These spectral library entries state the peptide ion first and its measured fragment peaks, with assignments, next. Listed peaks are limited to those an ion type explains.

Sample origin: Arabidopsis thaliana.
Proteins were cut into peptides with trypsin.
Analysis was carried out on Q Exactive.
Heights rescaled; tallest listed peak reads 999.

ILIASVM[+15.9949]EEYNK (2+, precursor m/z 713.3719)
129.10 158 y1-H2O
130.09 91 y1-NH3
136.08 87 immonium Y
147.11 96 y1
157.13 130 IA-CO internal
185.13 93 IA internal
199.18 958 a2
227.18 999 b2
254.15 41 IAS-H2O internal
261.16 95 y2
272.16 41 IAS internal
277.09 42 M[+15.9949]E internal
298.22 69 LIA internal
340.26 129 b3
406.13 35 M[+15.9949]EE internal
424.22 151 y3
535.25 27 y4-H2O
553.27 119 y4
682.31 126 y5
765.34 78 y6-CH4SO
829.34 188 y6
928.42 73 y7
951.44 226 y8-CH4SO
1015.44 326 y8
1022.48 319 y9-CH4SO
1069.45 25 y9-NH3
1086.48 422 y9
1135.56 221 y10-CH4SO
1181.56 45 y10-H2O
1199.57 223 y10
Confidence in the match: very strong, 99%

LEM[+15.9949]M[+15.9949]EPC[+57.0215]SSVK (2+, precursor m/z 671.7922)
129.10 82 y1-H2O
130.09 77 y1-NH3
147.11 160 y1
215.14 253 a2
243.13 182 b2
246.18 54 y2
258.09 35 PC[+57.0215] internal
259.08 67 EM[+15.9949]-H2O internal
277.09 98 EM[+15.9949] internal
295.08 81 M[+15.9949]M[+15.9949] internal
326.17 24 b3-CH4SO
333.21 78 y3
345.12 36 PC[+57.0215]S internal
390.17 113 b3
406.11 98 EM[+15.9949]M[+15.9949]-H2O internal
420.25 105 y4
424.12 89 EM[+15.9949]M[+15.9949] internal
432.16 31 PC[+57.0215]SS internal
477.21 28 y8²⁺
518.73 93 y9-CH4SO²⁺
531.22 28 PC[+57.0215]SSV internal
537.21 32 b4
550.73 135 y9²⁺
580.28 54 y5
602.26 40 b5-CH4SO
639.79 58 precursor-CH4SO²⁺
659.32 27 y6-H2O
666.25 44 b5
677.33 999 y6
788.37 121 y7-H2O
806.38 214 y7
889.41 143 y8-CH4SO
953.41 188 y8
1036.45 165 y9-CH4SO
1100.45 94 y9
1165.49 29 y10-CH4SO
Confidence in the match: very strong, 99%

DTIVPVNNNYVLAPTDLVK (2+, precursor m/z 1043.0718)
129.10 187 y1-H2O
147.11 87 y1
169.13 133 VP-CO internal
197.13 99 VP internal
199.07 79 b2-H2O
217.08 183 b2
311.17 113 PVN internal
312.16 999 b3-H2O
314.13 93 PTD internal
330.17 572 b3
425.21 81 PVNN internal
427.22 95 PTDL internal
429.24 99 b4
526.29 94 b5
672.40 647 y6
702.32 119 PVNNNY internal
743.43 413 y7
820.45 71 y15-NH3²⁺
828.96 240 y15²⁺
856.52 353 y8
955.59 249 y9
1118.65 127 y10
1232.69 71 y11
1346.74 105 y12
1460.78 167 y13
1656.91 628 y15
Confidence in the match: very strong, 99%